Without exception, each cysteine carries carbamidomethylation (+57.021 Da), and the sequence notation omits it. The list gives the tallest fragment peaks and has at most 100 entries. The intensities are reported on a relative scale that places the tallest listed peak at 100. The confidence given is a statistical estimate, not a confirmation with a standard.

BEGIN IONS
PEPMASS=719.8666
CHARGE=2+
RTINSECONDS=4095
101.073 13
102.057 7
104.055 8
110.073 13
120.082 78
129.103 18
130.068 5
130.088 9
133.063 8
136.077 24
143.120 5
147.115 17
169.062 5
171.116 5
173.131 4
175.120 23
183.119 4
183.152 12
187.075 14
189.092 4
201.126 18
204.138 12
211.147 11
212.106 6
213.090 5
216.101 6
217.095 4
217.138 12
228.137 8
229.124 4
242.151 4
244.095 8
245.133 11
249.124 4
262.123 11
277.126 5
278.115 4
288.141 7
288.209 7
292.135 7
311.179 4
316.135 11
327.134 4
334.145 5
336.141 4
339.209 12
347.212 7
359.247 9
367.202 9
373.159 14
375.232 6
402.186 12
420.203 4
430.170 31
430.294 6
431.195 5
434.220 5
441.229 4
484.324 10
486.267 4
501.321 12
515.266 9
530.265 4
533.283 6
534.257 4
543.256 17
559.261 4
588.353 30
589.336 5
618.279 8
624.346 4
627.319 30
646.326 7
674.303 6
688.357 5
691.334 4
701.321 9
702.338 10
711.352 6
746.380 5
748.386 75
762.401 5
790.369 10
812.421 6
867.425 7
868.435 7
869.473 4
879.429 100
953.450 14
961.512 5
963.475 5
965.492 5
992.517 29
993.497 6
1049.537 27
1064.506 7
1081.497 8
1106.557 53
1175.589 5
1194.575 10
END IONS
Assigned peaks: y1 at 147.12 | y2 at 204.14 | y3 at 367.20 | y4 at 530.27 | y5 at 627.32 | y6 at 790.37 | y7 at 953.45 | y8 at 1081.50 | y9 at 1194.58 | y10(2+) at 646.33 | b2 at 245.13 | b4 at 486.27 | y1-H2O at 129.10 | y1-NH3 at 130.09 | a2 at 217.14 | prec-NH3(2+) at 711.35 | Q immonium at 101.07 | F immonium at 120.08 | Y immonium at 136.08
Call: FPLQYYPYYGK
Chance of being right: 0.99
Next best: none
Mods: none
Elemental formula: C74H95N13O17
Theoretical neutral mass: 1437.6969 Da
Mass error: +15.1 ppm
Backbone bonds with an ion: 10 of 10
Source protein: Sodium/potassium-transporting ATPase subunit beta-1 (ATP1B1, P05026)
Position in protein: 238-248
Protein's organism: Homo sapiens
Cleavage: one end was not made by the enzyme

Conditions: Origin (species): Homo sapiens. The sample: strain: HK-2; material: cells; treatment: sodium oxalate. Digestion of the proteins employed trypsin. The measurements used Q Exactive as the mass spectrometer and HCD for fragmentation.